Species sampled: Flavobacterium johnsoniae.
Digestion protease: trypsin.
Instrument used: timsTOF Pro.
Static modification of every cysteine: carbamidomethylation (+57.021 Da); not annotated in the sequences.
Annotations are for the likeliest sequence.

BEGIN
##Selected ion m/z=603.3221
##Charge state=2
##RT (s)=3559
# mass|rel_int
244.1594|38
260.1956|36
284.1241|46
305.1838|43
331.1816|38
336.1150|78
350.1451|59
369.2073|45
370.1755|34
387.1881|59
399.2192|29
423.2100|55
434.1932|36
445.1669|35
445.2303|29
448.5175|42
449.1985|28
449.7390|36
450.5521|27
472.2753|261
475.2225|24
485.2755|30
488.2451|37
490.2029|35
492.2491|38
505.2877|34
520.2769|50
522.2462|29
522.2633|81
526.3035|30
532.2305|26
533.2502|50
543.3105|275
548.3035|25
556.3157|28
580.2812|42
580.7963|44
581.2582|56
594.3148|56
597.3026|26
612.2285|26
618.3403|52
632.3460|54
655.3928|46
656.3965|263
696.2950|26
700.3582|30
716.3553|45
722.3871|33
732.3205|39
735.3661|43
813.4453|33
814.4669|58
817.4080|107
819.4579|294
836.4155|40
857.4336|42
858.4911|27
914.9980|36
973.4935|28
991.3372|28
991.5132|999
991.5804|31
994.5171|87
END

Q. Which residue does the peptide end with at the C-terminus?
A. Lysine, symbol K.

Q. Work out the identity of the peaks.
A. 260.1956 = y2, 472.2753 = y4, 543.3105 = y5, 656.3965 = y6, 819.4579 = y7, 991.5132 = y9, 387.1881 = b4, 973.4935 = y9-H2O, 532.2305 = b5-H2O, 716.3553 = b7-H2O, 594.3148 = precursor-H2O 2+, 284.1241 = internal APD, 449.1985 = internal IGDY

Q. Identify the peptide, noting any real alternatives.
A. TIGDYLAPDIK
Reliability: 0.99

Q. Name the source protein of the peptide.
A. succinate dehydrogenase (sdhA, A0A1J7BXZ7), residues 483 to 493 (not unique: other genes encoding it, 1).

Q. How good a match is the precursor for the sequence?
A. -3.6 ppm, based on a calculated m/z of 603.3243.

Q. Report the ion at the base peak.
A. The peak at m/z 991.5132 is assigned to y9, which represents the last 9 residues (GDYLAPDIK), charge 1+.